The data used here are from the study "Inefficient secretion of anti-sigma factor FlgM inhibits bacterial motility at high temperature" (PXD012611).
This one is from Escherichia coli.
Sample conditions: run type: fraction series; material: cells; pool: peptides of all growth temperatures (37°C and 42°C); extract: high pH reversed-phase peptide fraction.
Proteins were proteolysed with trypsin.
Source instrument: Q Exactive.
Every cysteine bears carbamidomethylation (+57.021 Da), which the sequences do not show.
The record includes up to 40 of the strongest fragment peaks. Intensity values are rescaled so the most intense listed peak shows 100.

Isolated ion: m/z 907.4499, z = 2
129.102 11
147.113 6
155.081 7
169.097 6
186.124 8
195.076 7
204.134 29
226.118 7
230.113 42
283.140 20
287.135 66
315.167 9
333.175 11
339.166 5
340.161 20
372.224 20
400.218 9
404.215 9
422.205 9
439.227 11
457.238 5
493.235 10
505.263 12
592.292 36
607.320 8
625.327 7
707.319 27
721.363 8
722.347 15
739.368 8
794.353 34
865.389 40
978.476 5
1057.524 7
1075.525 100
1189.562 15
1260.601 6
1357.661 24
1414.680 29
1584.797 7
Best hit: TQGLGPANPIASN(deam)STAEGK
Conf.: very strong
Modifications: deamidation on N13; Precursor error: -0.1 ppm; Bonds covered: 17 of 18; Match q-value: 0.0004; Taxon: Escherichia coli; Order not shown by the fragments: T1-Q2
Interpreted peaks:
- y11, 1075.525
- b3, 287.135
- b2, 230.113
- y9, 865.389
- y6, 592.292
- y8, 794.353
- y15, 1414.680
- y2, 204.134
- y7, 707.319
- y14, 1357.661
- internal GPAN, 340.161
- a4, 372.224
- internal PAN, 283.140
- y12, 1189.562
- b8-NH3, 722.347
- y5, 505.263
- y3, 333.175
- y1-H2O, 129.102
- b5-H2O, 439.227
- y3-H2O, 315.167
- b4, 400.218
- y4, 404.215
- y2-H2O, 186.124
- b8, 739.368
- b7-H2O, 607.320
- b8-H2O, 721.363
- y17, 1584.797
- y11-H2O, 1057.524
- internal GP, 155.081
- internal GPA, 226.118
- b7, 625.327
- y13, 1260.601
- internal PA, 169.097
- y1, 147.113
- b5, 457.238
- y10, 978.476